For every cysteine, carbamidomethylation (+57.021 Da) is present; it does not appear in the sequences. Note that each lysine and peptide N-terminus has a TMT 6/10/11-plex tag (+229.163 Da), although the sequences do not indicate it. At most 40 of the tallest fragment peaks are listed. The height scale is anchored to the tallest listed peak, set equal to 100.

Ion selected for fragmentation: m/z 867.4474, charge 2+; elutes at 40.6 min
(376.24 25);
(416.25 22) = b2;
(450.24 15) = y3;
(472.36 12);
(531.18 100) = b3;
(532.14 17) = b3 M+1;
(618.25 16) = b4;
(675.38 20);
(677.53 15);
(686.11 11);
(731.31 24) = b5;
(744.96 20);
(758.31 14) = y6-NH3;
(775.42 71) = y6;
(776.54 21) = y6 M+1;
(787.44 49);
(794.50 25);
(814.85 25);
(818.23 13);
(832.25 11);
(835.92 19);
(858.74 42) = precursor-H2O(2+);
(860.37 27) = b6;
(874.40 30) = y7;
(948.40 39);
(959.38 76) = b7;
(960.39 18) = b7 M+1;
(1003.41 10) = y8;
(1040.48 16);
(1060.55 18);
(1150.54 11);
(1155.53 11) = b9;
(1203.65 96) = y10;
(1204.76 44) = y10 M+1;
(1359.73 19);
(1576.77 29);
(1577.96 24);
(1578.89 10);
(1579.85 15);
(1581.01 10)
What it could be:
- GEDSLEVPVEQFR (confidence 99%)
Mods: only the fixed ones; Calculated monoisotopic mass: 1732.8835 Da; Error: -1.9 ppm; Explained intensity: 60%; Cleavages seen: 8 of 12; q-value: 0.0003; Source protein: Phosphatidylinositol-3,5-bisphosphate 3-phosphatase MTMR3 (MTMR3, Q13615); Protein's organism: Homo sapiens; Observed mass: 1732.880 Da; Order not shown by the fragments: G1-E2, P8-V9, Q11-R13

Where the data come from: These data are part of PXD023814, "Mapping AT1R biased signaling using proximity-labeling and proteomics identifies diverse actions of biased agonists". The sample material stems from Homo sapiens. Digestion was done with trypsin. How were the ions fragmented? By CID. Fragments were measured at unit resolution, so match them within 0.5 m/z.